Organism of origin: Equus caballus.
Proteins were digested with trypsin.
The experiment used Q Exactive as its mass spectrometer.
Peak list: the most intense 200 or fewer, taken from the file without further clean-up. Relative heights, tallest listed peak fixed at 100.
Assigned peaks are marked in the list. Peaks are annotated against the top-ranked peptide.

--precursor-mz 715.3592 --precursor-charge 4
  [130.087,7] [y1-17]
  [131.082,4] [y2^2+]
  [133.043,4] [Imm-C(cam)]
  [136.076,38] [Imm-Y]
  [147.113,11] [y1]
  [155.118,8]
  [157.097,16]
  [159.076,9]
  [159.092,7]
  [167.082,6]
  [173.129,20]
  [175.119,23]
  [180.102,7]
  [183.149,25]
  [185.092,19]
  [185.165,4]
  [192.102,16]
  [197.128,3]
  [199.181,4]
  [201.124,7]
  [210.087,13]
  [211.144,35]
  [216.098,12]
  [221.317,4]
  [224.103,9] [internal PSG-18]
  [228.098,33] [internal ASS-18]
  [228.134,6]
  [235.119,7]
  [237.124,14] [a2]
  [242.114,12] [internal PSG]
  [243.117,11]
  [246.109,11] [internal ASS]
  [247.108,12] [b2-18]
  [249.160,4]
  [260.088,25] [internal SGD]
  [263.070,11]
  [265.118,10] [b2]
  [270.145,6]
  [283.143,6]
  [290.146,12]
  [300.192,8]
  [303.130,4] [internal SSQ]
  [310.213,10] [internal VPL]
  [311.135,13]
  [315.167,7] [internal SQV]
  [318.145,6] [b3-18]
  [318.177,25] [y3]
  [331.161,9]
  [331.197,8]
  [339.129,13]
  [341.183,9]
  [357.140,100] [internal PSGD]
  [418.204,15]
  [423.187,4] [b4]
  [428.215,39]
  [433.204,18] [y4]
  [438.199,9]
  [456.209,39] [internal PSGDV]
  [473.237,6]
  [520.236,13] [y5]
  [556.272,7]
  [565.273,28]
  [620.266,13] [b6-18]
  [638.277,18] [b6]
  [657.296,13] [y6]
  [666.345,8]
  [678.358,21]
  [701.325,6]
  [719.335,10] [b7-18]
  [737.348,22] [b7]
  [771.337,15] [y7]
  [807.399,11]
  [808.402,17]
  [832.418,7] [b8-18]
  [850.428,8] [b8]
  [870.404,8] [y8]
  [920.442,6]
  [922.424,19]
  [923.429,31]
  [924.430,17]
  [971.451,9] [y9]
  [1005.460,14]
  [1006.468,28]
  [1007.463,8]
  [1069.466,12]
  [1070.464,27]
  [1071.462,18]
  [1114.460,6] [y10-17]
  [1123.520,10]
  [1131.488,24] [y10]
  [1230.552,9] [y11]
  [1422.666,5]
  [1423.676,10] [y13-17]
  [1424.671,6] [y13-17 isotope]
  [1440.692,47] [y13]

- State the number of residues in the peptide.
  Residues: 27.

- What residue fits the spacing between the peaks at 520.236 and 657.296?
  The spacing comes out at 137.060. That corresponds to histidine (H), residue mass 137.059.

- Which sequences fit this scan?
  YTASSQVLLPSGDVPLVC[+57.0215]TVNHSN[+0.9840]GNK, high

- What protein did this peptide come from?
  Ig mu chain C region (IGHM, A0A3Q2H908), residues 196 to 222.

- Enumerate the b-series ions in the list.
  b2, b4, b6, b7 and b8.

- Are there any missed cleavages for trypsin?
  No site was missed.